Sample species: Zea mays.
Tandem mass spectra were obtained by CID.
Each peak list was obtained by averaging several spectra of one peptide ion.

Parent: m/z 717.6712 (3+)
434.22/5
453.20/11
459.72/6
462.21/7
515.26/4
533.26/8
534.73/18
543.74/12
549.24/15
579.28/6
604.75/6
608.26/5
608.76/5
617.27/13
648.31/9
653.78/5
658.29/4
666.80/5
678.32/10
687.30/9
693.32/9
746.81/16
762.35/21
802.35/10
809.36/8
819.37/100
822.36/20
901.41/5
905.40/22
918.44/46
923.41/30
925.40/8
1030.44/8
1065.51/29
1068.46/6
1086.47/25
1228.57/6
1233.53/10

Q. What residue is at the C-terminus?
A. Lysine (K).

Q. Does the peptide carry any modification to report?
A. The answer is no.

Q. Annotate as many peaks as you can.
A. 434.22 -> y4; 549.24 -> y5 +D; 648.31 -> y6 +V; 762.35 -> y7 +N; 819.37 -> y8 +G; 918.44 -> y9 +V; 459.72 -> y9++; 1065.51 -> y10 +F; 533.26 -> y10++; 1228.57 -> y11 +Y; 579.28 -> b6; 693.32 -> b7 +N; 822.36 -> b8 +E; 923.41 -> b9 +T; 462.21 -> b9++; 1086.47 -> b10 +Y; 543.74 -> b10++; 1233.53 -> b11 +F; 617.27 -> b11++; 666.80 -> b12++ +V; 802.35 -> y8-NH3; 901.41 -> y9-NH3; 905.40 -> b9-H2O; 453.20 -> b9-H2O++; 1068.46 -> b10-H2O; 534.73 -> b10-H2O++; 608.26 -> b11-H2O++; 608.76 -> b11-NH3++; 658.29 -> b12-NH3++

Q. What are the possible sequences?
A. GVHGDLNETYFVGNVDEASK
Est. probability: 0.99
Alternative assignments: -

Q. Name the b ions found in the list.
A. b6, b7, b8, b9, b10, b11 and b12.